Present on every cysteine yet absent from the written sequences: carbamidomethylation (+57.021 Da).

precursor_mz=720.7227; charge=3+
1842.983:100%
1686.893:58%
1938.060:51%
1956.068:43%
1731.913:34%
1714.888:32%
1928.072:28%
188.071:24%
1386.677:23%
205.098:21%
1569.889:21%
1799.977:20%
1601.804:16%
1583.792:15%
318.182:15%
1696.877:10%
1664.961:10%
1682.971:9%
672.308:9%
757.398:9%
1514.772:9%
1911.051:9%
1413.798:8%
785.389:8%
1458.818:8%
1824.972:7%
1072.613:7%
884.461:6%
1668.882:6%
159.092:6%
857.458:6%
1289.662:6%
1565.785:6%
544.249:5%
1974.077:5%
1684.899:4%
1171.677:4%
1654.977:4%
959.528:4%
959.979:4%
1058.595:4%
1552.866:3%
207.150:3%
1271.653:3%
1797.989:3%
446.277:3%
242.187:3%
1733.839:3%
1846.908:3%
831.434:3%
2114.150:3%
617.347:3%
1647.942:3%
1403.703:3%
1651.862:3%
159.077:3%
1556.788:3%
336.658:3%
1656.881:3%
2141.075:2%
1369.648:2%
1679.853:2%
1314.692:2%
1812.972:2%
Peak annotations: [(205.10, "y1 +W"), (318.18, "y2 +L"), (446.28, "y3 +K"), (159.08, "b2 +SA"), (544.25, "b5 +DNR"), (672.31, "b6 +Q"), (336.66, "b6^2"), (785.39, "b7 +I"), (884.46, "b8 +V"), (1271.65, "b12"), (1386.68, "b13 +D"), (1514.77, "b14 +K"), (1601.80, "b15 +S"), (1714.89, "b16 +I"), (1842.98, "b17 +K"), (1956.07, "b18 +L"), (1369.65, "b13-NH3"), (1583.79, "b15-H2O"), (1696.88, "b16-H2O"), (1824.97, "b17-H2O"), (1938.06, "b18-H2O"), (757.40, "a7"), (1686.89, "a16"), (1928.07, "a18"), (242.19, "int. IK"), (159.09, "Imm-W")]
Possible peptides:
* SADNRQIVSGSRDKSIKLW 99%
Modifications: none; Mass error: +0.7 ppm; Share of listed intensity explained: 66%; Bonds covered: 12 of 18; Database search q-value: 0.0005; Protein match: Small ribosomal subunit protein RACK1 (rack-1, Q21215); Observed mass: 2159.146 Da; Order not fixed by the main ion series: S1-A2, D3-R5, S9-R12

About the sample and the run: Species: Caenorhabditis elegans. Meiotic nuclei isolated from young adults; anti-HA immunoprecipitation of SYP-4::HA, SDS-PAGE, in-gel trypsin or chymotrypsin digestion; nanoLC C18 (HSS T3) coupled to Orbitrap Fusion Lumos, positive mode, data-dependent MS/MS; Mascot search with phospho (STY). The sample: strain: syp-4::ha(ie29); gfp::cosa-1(meIs8); genotype: HA-tagged SYP-4, GFP-tagged COSA-1; material: meiotic nuclei from germline; time: young adult (48 hours after L1); medium: peptone-enriched nematode growth medium with E. coli OP50; treatment: bait: anti-HA antibody (SYP-4::HA); extract: anti-HA immunoprecipitation, in-gel digestion. The peptides result from digestion with chymotrypsin.